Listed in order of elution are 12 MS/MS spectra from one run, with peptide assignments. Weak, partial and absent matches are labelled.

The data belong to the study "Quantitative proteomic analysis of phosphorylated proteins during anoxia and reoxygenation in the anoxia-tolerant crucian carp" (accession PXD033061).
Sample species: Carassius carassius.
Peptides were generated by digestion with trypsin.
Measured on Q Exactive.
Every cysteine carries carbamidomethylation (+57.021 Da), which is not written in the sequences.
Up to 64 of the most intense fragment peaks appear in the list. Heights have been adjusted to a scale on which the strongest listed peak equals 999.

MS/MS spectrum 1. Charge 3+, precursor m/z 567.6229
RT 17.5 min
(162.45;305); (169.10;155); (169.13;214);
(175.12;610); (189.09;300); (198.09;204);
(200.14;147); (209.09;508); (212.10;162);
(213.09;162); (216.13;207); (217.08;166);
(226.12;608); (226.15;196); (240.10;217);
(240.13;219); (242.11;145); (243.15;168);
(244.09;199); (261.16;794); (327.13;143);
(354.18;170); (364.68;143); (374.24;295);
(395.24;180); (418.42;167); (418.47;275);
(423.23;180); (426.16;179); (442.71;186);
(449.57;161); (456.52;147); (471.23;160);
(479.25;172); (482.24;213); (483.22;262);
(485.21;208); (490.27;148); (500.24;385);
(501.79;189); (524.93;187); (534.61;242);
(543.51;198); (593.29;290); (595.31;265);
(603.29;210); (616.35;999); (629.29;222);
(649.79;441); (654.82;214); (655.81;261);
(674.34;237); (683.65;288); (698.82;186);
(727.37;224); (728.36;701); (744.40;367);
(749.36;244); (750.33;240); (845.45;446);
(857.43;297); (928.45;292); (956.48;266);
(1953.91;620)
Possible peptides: {"NKEQIDQTQNQLNK": "secure"}
Error: -1.2 ppm
Backbone bonds with an ion: 8 of 13
Stretches of unproven order: N1-K2, E3-Q4, I5-D6, N10-Q11, N13-K14
Peak identities:
(162.45;305) (?); (169.10;155) (?); (169.13;214) (?);
(175.12;610) (?); (189.09;300) (?); (198.09;204) (?);
(200.14;147) (?); (209.09;508) (?); (212.10;162) (?);
(213.09;162) (?); (216.13;207) (?); (217.08;166) (?);
(226.12;608) (b2-NH3); (226.15;196) (?); (240.10;217) (?);
(240.13;219) (?); (242.11;145) (b4-NH3²⁺); (243.15;168) (b2);
(244.09;199) (?); (261.16;794) (y2); (327.13;143) (?);
(354.18;170) (b3-H2O); (364.68;143) (b6²⁺); (374.24;295) (y3);
(395.24;180) (?); (418.42;167) (?); (418.47;275) (?);
(423.23;180) (y7²⁺); (426.16;179) (?); (442.71;186) (?);
(449.57;161) (?); (456.52;147) (?); (471.23;160) (?);
(479.25;172) (?); (482.24;213) (b4-H2O); (483.22;262) (b4-NH3);
(485.21;208) (?); (490.27;148) (?); (500.24;385) (b4);
(501.79;189) (?); (524.93;187) (?); (534.61;242) (?);
(543.51;198) (?); (593.29;290) (?); (595.31;265) (?);
(603.29;210) (?); (616.35;999) (y5); (629.29;222) (?);
(649.79;441) (?); (654.82;214) (?); (655.81;261) (b11-NH3²⁺);
(674.34;237) (?); (683.65;288) (?); (698.82;186) (?);
(727.37;224) (y6-NH3); (728.36;701) (b6); (744.40;367) (y6);
(749.36;244) (?); (750.33;240) (?); (845.45;446) (y7);
(857.43;297) (?); (928.45;292) (?); (956.48;266) (y8-NH3);
(1953.91;620) (?)

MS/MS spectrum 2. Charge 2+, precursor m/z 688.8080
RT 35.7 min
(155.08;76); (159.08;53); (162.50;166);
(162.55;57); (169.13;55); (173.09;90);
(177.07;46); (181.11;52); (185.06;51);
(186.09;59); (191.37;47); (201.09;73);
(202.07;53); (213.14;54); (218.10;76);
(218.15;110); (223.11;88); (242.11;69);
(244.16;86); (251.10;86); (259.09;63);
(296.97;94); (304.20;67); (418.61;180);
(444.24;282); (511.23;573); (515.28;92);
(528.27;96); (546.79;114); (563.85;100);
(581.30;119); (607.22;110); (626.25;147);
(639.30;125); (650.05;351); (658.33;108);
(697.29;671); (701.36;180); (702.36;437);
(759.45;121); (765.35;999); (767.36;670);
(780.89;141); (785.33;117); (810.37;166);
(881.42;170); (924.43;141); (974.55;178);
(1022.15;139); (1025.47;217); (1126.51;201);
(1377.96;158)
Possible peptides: {"YSTGSAIAGASS[Phospho]PK": "favoured", "YSTGSAIAGAS[Phospho]SPK": "outside chance"}
Peak identities for the first candidate:
(155.08;76) (?); (159.08;53) (?); (162.50;166) (?);
(162.55;57) (?); (169.13;55) (?); (173.09;90) (?);
(177.07;46) (?); (181.11;52) (?); (185.06;51) (?);
(186.09;59) (?); (191.37;47) (?); (201.09;73) (?);
(202.07;53) (?); (213.14;54) (?); (218.10;76) (?);
(218.15;110) (?); (223.11;88) (a2); (242.11;69) (?);
(244.16;86) (y2); (251.10;86) (b2); (259.09;63) (?);
(296.97;94) (?); (304.20;67) (?); (418.61;180) (?);
(444.24;282) (?); (511.23;573) (?); (515.28;92) (?);
(528.27;96) (y6-H3PO4); (546.79;114) (?); (563.85;100) (?);
(581.30;119) (?); (607.22;110) (?); (626.25;147) (y6);
(639.30;125) (?); (650.05;351) (?); (658.33;108) (?);
(697.29;671) (y7); (701.36;180) (?); (702.36;437) (?);
(759.45;121) (?); (765.35;999) (?); (767.36;670) (?);
(780.89;141) (?); (785.33;117) (?); (810.37;166) (y8);
(881.42;170) (y9); (924.43;141) (?); (974.55;178) (?);
(1022.15;139) (?); (1025.47;217) (y11); (1126.51;201) (y12);
(1377.96;158) (?)

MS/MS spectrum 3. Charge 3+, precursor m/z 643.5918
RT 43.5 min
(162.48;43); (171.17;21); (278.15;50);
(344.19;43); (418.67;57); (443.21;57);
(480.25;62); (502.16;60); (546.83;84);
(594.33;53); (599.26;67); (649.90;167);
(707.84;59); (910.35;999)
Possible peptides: {"VGHSVSS[Phospho]PTSPCEDMMK": "outside chance", "VGHSVSSPTS[Phospho]PCEDMMK": "outside chance", "VGHSVS[Phospho]SPTSPCEDMMK": "outside chance"}
Peak identities for the first candidate:
(162.48;43) (?); (171.17;21) (?); (278.15;50) (y2);
(344.19;43) (?); (418.67;57) (?); (443.21;57) (?);
(480.25;62) (b5); (502.16;60) (int(PCED)); (546.83;84) (?);
(594.33;53) (?); (599.26;67) (?); (649.90;167) (?);
(707.84;59) (?); (910.35;999) (y7)

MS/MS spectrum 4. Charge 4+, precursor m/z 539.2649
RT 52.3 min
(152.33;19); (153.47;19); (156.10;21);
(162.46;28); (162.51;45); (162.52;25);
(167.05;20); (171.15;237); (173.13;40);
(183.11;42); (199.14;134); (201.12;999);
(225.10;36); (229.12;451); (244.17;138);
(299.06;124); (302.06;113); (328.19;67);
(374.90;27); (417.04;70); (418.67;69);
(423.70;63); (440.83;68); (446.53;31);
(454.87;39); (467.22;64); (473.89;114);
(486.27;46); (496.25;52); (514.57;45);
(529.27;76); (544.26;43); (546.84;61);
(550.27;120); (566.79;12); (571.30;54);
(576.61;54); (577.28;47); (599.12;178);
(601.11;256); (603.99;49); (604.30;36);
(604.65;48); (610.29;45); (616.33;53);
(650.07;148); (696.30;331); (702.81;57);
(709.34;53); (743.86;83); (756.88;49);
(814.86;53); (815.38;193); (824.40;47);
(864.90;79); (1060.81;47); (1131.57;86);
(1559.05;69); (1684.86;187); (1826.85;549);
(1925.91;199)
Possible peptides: {"DLVVVSHWEAGHKPSTS[Phospho]PK": "favoured", "DLVVVSHWEAGHKPS[Phospho]TSPK": "outside chance", "DLVVVSHWEAGHKPST[Phospho]SPK": "outside chance"}
Peak identities for the first candidate:
(152.33;19) (?); (153.47;19) (?); (156.10;21) (?);
(162.46;28) (?); (162.51;45) (?); (162.52;25) (?);
(167.05;20) (?); (171.15;237) (int(VV-CO)); (173.13;40) (?);
(183.11;42) (?); (199.14;134) (int(VV)); (201.12;999) (a2);
(225.10;36) (int(SH)); (229.12;451) (b2); (244.17;138) (y2);
(299.06;124) (?); (302.06;113) (?); (328.19;67) (b3);
(374.90;27) (?); (417.04;70) (?); (418.67;69) (?);
(423.70;63) (?); (440.83;68) (?); (446.53;31) (?);
(454.87;39) (?); (467.22;64) (?); (473.89;114) (?);
(486.27;46) (?); (496.25;52) (?); (514.57;45) (y13³⁺);
(529.27;76) (?); (544.26;43) (?); (546.84;61) (?);
(550.27;120) (?); (566.79;12) (?); (571.30;54) (?);
(576.61;54) (y15³⁺); (577.28;47) (?); (599.12;178) (?);
(601.11;256) (?); (603.99;49) (?); (604.30;36) (?);
(604.65;48) (?); (610.29;45) (?); (616.33;53) (?);
(650.07;148) (?); (696.30;331) (y6); (702.81;57) (y12²⁺);
(709.34;53) (?); (743.86;83) (?); (756.88;49) (?);
(814.86;53) (y14²⁺); (815.38;193) (?); (824.40;47) (y7);
(864.90;79) (?); (1060.81;47) (?); (1131.57;86) (?);
(1559.05;69) (?); (1684.86;187) (?); (1826.85;549) (y16);
(1925.91;199) (y17)

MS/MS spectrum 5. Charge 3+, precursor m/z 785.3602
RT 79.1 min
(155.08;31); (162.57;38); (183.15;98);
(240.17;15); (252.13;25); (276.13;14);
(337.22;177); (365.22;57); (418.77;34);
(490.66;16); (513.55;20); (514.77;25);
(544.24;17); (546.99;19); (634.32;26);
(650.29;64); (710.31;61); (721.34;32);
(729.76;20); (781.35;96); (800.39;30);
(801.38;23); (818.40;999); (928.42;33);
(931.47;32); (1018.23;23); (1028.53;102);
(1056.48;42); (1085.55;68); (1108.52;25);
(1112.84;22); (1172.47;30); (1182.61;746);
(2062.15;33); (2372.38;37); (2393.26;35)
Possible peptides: {"SASTS[Phospho]PSQAFQPGPIPSSGAGSQK": "uncertain", "S[Phospho]ASTSPSQAFQPGPIPSSGAGSQK": "outside chance", "SAS[Phospho]TSPSQAFQPGPIPSSGAGSQK": "outside chance", "SASTSPS[Phospho]QAFQPGPIPSSGAGSQK": "outside chance"}
Peak identities for the first candidate:
(155.08;31) (int(PG)); (162.57;38) (?); (183.15;98) (?);
(240.17;15) (?); (252.13;25) (int(PGP)); (276.13;14) (int(FQ));
(337.22;177) (?); (365.22;57) (int(PGPI)); (418.77;34) (?);
(490.66;16) (?); (513.55;20) (?); (514.77;25) (y11²⁺);
(544.24;17) (?); (546.99;19) (?); (634.32;26) (y7);
(650.29;64) (?); (710.31;61) (?); (721.34;32) (y8);
(729.76;20) (?); (781.35;96) (?); (800.39;30) (y9-H2O);
(801.38;23) (y9-NH3); (818.40;999) (y9); (928.42;33) (?);
(931.47;32) (y10); (1018.23;23) (?); (1028.53;102) (y11);
(1056.48;42) (?); (1085.55;68) (y12); (1108.52;25) (?);
(1112.84;22) (?); (1172.47;30) (b11); (1182.61;746) (y13);
(2062.15;33) (?); (2372.38;37) (?); (2393.26;35) (?)

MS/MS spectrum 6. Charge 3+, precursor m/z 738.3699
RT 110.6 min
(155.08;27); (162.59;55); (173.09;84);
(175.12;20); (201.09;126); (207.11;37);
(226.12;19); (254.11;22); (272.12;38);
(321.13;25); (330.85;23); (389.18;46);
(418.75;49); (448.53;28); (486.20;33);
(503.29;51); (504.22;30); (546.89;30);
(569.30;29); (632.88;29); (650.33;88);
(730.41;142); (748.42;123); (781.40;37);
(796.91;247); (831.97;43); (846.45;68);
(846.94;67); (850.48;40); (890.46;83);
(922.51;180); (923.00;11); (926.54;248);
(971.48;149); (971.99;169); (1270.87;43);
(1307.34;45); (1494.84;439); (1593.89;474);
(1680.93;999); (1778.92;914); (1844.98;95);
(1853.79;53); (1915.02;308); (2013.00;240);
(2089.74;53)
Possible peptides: {"EAAYSVTERIS[Phospho]PVNLGSLAR": "secure"}
Error: -0.5 ppm
Backbone bonds with an ion: 9 of 19
Stretches of unproven order: E1-A2, T7-S11, P12-V13, N14-L15, G16-A19
Peak identities:
(155.08;27) (?); (162.59;55) (?); (173.09;84) (a2);
(175.12;20) (y1); (201.09;126) (b2); (207.11;37) (?);
(226.12;19) (?); (254.11;22) (b3-H2O); (272.12;38) (b3);
(321.13;25) (?); (330.85;23) (?); (389.18;46) (?);
(418.75;49) (?); (448.53;28) (?); (486.20;33) (?);
(503.29;51) (y5); (504.22;30) (b5-H2O); (546.89;30) (?);
(569.30;29) (?); (632.88;29) (y12-H3PO4²⁺); (650.33;88) (?);
(730.41;142) (y7); (748.42;123) (?); (781.40;37) (?);
(796.91;247) (y14²⁺); (831.97;43) (?); (846.45;68) (y15²⁺);
(846.94;67) (?); (850.48;40) (?); (890.46;83) (?);
(922.51;180) (y17-H3PO4²⁺); (923.00;11) (?); (926.54;248) (y9);
(971.48;149) (y17²⁺); (971.99;169) (?); (1270.87;43) (?);
(1307.34;45) (?); (1494.84;439) (y14-H3PO4); (1593.89;474) (y15-H3PO4);
(1680.93;999) (y16-H3PO4); (1778.92;914) (y16); (1844.98;95) (?);
(1853.79;53) (?); (1915.02;308) (y18-H3PO4); (2013.00;240) (y18);
(2089.74;53) (?)

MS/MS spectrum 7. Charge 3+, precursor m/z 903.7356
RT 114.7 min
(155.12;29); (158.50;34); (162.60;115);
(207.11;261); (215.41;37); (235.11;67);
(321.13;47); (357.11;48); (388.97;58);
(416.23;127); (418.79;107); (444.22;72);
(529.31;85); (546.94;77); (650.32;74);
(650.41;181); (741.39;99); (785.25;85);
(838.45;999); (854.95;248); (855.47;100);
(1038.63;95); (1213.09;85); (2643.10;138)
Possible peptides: {"SFNNSSSSDLQHWVTT[Phospho]PPDIPGSR": "outside chance", "SFNNSSSSDLQHWVT[Phospho]TPPDIPGSR": "outside chance"}
Peak identities for the first candidate:
(155.12;29) (?); (158.50;34) (?); (162.60;115) (?);
(207.11;261) (a2); (215.41;37) (?); (235.11;67) (b2);
(321.13;47) (?); (357.11;48) (?); (388.97;58) (?);
(416.23;127) (y4); (418.79;107) (?); (444.22;72) (?);
(529.31;85) (y5); (546.94;77) (?); (650.32;74) (?);
(650.41;181) (?); (741.39;99) (y7); (785.25;85) (?);
(838.45;999) (y8); (854.95;248) (?); (855.47;100) (?);
(1038.63;95) (?); (1213.09;85) (?); (2643.10;138) (?)

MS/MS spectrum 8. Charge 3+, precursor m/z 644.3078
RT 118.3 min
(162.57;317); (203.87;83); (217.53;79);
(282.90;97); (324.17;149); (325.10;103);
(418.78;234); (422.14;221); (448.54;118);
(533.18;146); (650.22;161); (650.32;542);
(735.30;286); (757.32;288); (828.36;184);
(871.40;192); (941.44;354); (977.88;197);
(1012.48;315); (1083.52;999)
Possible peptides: {"LDNNHYIAAAIALEHS[Phospho]V": "probable"}
Error: +1.5 ppm
Backbone bonds with an ion: 6 of 16
Stretches of unproven order: L1-Y6, I7-A8, A12-E14, H15-V17
Peak identities:
(162.57;317) (?); (203.87;83) (?); (217.53;79) (?);
(282.90;97) (?); (324.17;149) (y3-H3PO4); (325.10;103) (?);
(418.78;234) (?); (422.14;221) (y3); (448.54;118) (?);
(533.18;146) (y4-H2O); (650.22;161) (?); (650.32;542) (?);
(735.30;286) (y6); (757.32;288) (b6); (828.36;184) (?);
(871.40;192) (?); (941.44;354) (b8); (977.88;197) (?);
(1012.48;315) (b9); (1083.52;999) (b10)

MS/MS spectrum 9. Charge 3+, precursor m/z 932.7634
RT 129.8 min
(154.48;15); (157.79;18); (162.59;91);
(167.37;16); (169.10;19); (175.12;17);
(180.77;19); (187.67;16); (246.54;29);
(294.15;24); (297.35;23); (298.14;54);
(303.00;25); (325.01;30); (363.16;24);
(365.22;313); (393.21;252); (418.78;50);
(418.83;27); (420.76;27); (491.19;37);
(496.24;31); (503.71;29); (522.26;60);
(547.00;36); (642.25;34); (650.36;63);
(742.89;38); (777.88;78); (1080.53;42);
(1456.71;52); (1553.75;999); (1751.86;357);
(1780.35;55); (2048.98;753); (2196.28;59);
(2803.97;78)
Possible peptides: {"[Gln->pyro-Glu]-QLS[Phospho]VEQPAEPTPPVSDSGDKYSVFR": "probable"}
Error: -0.3 ppm
Backbone bonds with an ion: 6 of 24
Stretches of unproven order: Q1-V4, E5-Q6, P7-E9, P10-T11, P13-F24
Peak identities:
(154.48;15) (?); (157.79;18) (?); (162.59;91) (?);
(167.37;16) (?); (169.10;19) (int(PA)); (175.12;17) (y1);
(180.77;19) (?); (187.67;16) (?); (246.54;29) (?);
(294.15;24) (b3-H3PO4); (297.35;23) (?); (298.14;54) (int(PAE));
(303.00;25) (?); (325.01;30) (?); (363.16;24) (?);
(365.22;313) (?); (393.21;252) (b4-H3PO4); (418.78;50) (?);
(418.83;27) (?); (420.76;27) (?); (491.19;37) (b4);
(496.24;31) (int(PAEPT)); (503.71;29) (?); (522.26;60) (b5-H3PO4);
(547.00;36) (?); (642.25;34) (?); (650.36;63) (?);
(742.89;38) (?); (777.88;78) (?); (1080.53;42) (y20-NH3²⁺);
(1456.71;52) (y13); (1553.75;999) (y14); (1751.86;357) (y16);
(1780.35;55) (?); (2048.98;753) (y19); (2196.28;59) (?);
(2803.97;78) (?)

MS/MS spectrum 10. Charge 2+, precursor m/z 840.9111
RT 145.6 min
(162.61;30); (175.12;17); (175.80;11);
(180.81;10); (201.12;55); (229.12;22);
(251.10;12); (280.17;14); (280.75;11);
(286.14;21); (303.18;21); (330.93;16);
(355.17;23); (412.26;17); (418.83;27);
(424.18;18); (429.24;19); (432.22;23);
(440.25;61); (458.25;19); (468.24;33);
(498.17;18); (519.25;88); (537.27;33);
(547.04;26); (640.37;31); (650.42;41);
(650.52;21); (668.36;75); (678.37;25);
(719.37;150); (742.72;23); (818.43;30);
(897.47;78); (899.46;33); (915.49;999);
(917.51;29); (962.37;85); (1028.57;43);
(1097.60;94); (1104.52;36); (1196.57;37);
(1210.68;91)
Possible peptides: {"DLGSLS[Phospho]LPVSLSEQR": "probable", "DLGS[Phospho]LSLPVSLSEQR": "outside chance"}
Error: -3.3 ppm
Backbone bonds with an ion: 10 of 14
Stretches of unproven order: D1-L2, S4-S6, S10-L11
Peak identities for the first candidate:
(162.61;30) (?); (175.12;17) (y1); (175.80;11) (?);
(180.81;10) (?); (201.12;55) (a2); (229.12;22) (b2);
(251.10;12) (?); (280.17;14) (?); (280.75;11) (?);
(286.14;21) (b3); (303.18;21) (y2); (330.93;16) (?);
(355.17;23) (b4-H2O); (412.26;17) (?); (418.83;27) (?);
(424.18;18) (?); (429.24;19) (?); (432.22;23) (y3);
(440.25;61) (?); (458.25;19) (y8²⁺); (468.24;33) (b5-H2O);
(498.17;18) (?); (519.25;88) (y4); (537.27;33) (?);
(547.04;26) (?); (640.37;31) (?); (650.42;41) (?);
(650.52;21) (?); (668.36;75) (b7-H3PO4); (678.37;25) (?);
(719.37;150) (y6); (742.72;23) (?); (818.43;30) (y7);
(897.47;78) (y8-H2O); (899.46;33) (?); (915.49;999) (y8);
(917.51;29) (?); (962.37;85) (?); (1028.57;43) (y9);
(1097.60;94) (y10-H3PO4); (1104.52;36) (?); (1196.57;37) (?);
(1210.68;91) (y11-H3PO4)

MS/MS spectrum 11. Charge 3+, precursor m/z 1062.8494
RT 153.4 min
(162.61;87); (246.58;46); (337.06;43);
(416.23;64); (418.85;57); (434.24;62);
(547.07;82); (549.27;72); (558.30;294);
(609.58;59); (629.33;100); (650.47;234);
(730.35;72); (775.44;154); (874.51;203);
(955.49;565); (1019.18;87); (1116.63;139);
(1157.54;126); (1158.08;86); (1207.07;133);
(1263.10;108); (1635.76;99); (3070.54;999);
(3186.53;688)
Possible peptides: {"ASKFDLLVELFQDEEKATS[Phospho]PTGAAPATGGR": "probable", "ASKFDLLVELFQDEEKAT[Phospho]SPTGAAPATGGR": "outside chance"}
Error: -0.6 ppm
Backbone bonds with an ion: 9 of 29
Stretches of unproven order: A1-F4, E9-L10, F11-S19, P20-A23, P25-R30
Peak identities for the first candidate:
(162.61;87) (?); (246.58;46) (?); (337.06;43) (?);
(416.23;64) (b4-H2O); (418.85;57) (?); (434.24;62) (b4);
(547.07;82) (?); (549.27;72) (b5); (558.30;294) (y6);
(609.58;59) (?); (629.33;100) (y7); (650.47;234) (?);
(730.35;72) (?); (775.44;154) (b7); (874.51;203) (b8);
(955.49;565) (y11); (1019.18;87) (?); (1116.63;139) (b10);
(1157.54;126) (?); (1158.08;86) (?); (1207.07;133) (b21-NH3²⁺);
(1263.10;108) (y24²⁺); (1635.76;99) (?); (3070.54;999) (?);
(3186.53;688) (precursor)

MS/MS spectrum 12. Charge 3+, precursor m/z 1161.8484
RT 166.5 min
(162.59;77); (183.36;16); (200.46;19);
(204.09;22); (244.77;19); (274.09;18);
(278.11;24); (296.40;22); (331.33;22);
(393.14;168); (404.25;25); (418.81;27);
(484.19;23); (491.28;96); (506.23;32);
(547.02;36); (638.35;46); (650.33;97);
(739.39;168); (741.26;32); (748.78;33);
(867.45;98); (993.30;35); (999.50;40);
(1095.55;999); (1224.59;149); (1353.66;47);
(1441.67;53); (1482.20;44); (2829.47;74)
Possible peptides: {"YNDLLTLDDLENLTS[Phospho]DQSEEPMQTFSSGLK": "outside chance", "YNDLLT[Phospho]LDDLENLTSDQSEEPMQTFSSGLK": "outside chance", "YNDLLTLDDLENLTSDQS[Phospho]EEPMQTFSSGLK": "outside chance", "YNDLLTLDDLENLT[Phospho]SDQSEEPMQTFSSGLK": "outside chance"}
Peak identities for the first candidate:
(162.59;77) (?); (183.36;16) (?); (200.46;19) (?);
(204.09;22) (?); (244.77;19) (?); (274.09;18) (?);
(278.11;24) (b2); (296.40;22) (?); (331.33;22) (?);
(393.14;168) (b3); (404.25;25) (y4); (418.81;27) (?);
(484.19;23) (?); (491.28;96) (y5); (506.23;32) (b4);
(547.02;36) (?); (638.35;46) (y6); (650.33;97) (?);
(739.39;168) (y7); (741.26;32) (?); (748.78;33) (?);
(867.45;98) (y8); (993.30;35) (?); (999.50;40) (?);
(1095.55;999) (y10); (1224.59;149) (y11); (1353.66;47) (?);
(1441.67;53) (?); (1482.20;44) (?); (2829.47;74) (?)